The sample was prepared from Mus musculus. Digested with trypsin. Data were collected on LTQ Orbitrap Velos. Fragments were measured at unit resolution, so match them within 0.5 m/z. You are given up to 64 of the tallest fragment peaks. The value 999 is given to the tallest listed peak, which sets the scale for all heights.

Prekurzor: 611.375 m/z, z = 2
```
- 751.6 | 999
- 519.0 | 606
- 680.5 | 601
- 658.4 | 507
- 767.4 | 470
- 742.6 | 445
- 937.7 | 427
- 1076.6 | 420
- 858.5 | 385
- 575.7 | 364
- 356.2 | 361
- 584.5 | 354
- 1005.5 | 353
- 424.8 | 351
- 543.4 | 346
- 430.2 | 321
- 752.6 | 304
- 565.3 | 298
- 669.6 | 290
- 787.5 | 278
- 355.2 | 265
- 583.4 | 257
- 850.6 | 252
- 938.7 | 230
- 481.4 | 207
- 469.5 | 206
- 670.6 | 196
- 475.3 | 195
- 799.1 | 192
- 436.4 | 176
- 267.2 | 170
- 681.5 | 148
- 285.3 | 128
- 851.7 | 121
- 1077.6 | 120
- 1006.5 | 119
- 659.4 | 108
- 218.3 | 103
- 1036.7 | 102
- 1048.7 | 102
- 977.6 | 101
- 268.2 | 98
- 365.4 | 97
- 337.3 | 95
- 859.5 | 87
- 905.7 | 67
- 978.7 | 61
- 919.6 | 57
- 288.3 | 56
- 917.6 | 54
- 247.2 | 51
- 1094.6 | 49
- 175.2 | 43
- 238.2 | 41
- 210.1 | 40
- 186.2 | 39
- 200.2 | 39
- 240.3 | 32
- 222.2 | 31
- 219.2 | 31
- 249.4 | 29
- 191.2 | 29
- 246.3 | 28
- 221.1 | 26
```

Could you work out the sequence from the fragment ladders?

A neutral mass of 1220.735 Da follows from the precursor at m/z 611.375 with charge 2+.

Reading the y ions from the C-terminus, with water plus a proton (19.018) as the start:
y1 175.2: +156.2 = R
y2 246.3: +71.1 = A
y4 430.2: +183.9 = possibly A + L/I, or P + S (order not shown)
y5 543.4: +113.2 = L/I
y6 680.5: +137.1 = H
y7 751.6: +71.1 = A
y8 850.6: +99.0 = V
y9 937.7: +87.1 = S
y10 1036.7: +99.0 = V
Last y ion to whole peptide (MH+): 185.0 = possibly A + N, or G + K/Q (order not shown)

b ladder, read from the N-terminal end, beginning with a proton (1.007):
b2 186.2: +185.2 = possibly A + N, or G + K/Q (order not shown)
b3 285.3: +99.1 = V
b? 905.7: +620.4 = residues not identified by this step
How far from the last b ion to MH+ minus water? 298.0 = residues not identified by this step

The complement of y 430.2 lies 113.2 from b 905.7: L/I
The complement of y 246.3 lies 70.7 from b 905.7: A

Sequence with mass gaps: {185.2}VSVAHLLAAR. L = Leu or Ile.

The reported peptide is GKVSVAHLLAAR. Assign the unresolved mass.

GK weighs 185.116, for the gap of 185.2.
The peptide's calculated mass is 1220.735 Da.

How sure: 99%
Fragment annotation: y1 175.2; b2 186.2; y2 246.3; b3-H2O 267.2; b3 285.3; b4-NH3 355.2; y4 430.2; y9²⁺ 469.5; y10²⁺ 519.0; y5 543.4; y6 680.5; y6 M+1 681.5; y7 751.6; y7 M+1 752.6; y8 850.6; y8 M+1 851.7; b9 905.7; y9-H2O 919.6; y9 937.7; y9 M+1 938.7; y10 1036.7